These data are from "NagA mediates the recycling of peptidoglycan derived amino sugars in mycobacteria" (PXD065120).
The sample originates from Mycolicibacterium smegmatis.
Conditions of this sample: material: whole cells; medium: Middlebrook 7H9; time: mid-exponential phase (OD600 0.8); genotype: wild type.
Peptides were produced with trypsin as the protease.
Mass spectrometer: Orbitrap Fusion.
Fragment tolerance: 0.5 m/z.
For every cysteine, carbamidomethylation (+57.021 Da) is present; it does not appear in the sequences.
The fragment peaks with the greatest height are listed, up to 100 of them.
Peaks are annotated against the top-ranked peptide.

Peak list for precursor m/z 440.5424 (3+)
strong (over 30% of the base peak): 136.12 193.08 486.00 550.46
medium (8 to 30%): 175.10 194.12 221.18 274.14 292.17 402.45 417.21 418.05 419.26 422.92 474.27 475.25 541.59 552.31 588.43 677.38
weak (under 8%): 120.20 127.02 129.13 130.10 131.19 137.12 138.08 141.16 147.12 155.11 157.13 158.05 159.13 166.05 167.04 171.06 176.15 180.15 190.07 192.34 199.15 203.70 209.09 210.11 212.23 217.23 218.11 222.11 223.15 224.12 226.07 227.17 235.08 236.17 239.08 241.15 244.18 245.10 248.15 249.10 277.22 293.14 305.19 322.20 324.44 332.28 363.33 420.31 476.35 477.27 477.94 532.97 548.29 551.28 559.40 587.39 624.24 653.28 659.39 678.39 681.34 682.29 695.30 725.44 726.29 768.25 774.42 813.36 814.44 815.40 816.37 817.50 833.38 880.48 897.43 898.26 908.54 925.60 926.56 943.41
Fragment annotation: y1+ +R 175.10 | y3+ +PF 419.26 | y4+ +E 548.29 | y5+ +E 677.38 | y6++ +R 417.21 | y7++ +H 486.00 | y8++ +E 550.46 | b2+ +GY 221.18 | a2+ 193.08 | Y immonium 136.12 | y3+ isotope 420.31 | y5+ isotope 678.39
Top hit: GYEHREEPFR [0.99]
Modified residues: none; Chemical formula: C58H82N18O18; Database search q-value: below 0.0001; Protein's organism: Mycolicibacterium smegmatis; Measured neutral mass: 1318.605 Da